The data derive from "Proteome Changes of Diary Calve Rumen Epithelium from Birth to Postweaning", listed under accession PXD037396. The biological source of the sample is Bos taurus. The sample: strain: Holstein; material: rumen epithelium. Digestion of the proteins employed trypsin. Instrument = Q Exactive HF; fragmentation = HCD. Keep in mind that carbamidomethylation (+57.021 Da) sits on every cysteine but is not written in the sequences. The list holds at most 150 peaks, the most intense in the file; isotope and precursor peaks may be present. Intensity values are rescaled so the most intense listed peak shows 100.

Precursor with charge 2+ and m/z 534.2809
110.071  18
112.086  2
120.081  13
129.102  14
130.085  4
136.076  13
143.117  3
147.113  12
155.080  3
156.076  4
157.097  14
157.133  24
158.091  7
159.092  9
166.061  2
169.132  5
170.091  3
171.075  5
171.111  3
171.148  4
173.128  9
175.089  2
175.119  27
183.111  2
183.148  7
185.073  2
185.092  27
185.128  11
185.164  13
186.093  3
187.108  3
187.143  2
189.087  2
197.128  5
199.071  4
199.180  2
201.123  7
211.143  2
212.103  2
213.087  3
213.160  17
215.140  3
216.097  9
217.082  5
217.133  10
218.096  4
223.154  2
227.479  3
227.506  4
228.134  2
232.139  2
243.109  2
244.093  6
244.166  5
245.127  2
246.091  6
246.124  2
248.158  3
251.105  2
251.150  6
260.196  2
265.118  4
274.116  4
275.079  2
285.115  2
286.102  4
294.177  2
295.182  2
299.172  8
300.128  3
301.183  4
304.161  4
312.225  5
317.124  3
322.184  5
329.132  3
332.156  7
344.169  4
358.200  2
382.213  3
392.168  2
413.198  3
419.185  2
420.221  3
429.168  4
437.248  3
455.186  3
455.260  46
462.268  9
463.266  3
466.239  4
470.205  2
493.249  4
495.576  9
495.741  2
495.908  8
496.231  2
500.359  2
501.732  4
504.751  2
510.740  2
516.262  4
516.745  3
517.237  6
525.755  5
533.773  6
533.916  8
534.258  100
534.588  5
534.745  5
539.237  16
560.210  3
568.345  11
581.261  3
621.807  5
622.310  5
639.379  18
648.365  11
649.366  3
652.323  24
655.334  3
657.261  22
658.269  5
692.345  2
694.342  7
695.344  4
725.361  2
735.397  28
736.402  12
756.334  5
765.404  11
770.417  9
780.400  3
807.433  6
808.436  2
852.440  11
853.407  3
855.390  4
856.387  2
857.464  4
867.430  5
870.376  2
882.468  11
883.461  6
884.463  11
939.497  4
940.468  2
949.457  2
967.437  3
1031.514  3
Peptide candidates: {"VLVVPMEGSH": "highly likely"}
PTMs: none
Calculated mass: 1066.5481 Da
Precursor mass error: -0.8 ppm
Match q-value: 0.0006
Source protein: glucuronosyltransferase (UGT1A6, A0AAA9T4Q6)
Precursor neutral mass: 1066.547 Da
Order taken from the database: V1-L2
Identified fragments: 156.076 = y1, 243.109 = y2, 300.128 = y3, 429.168 = y4, 560.210 = y5, 657.261 = y6, 329.132 = y6++, 756.334 = y7, 855.390 = y8, 213.160 = b2, 312.225 = b3, 639.379 = b6, 807.433 = b8-H2O, 185.164 = a2, 525.755 = precursor-NH3++, 110.071 = Imm-H, 658.269 = y6 iso1, 808.436 = b8-H2O iso1, 856.387 = y8 iso1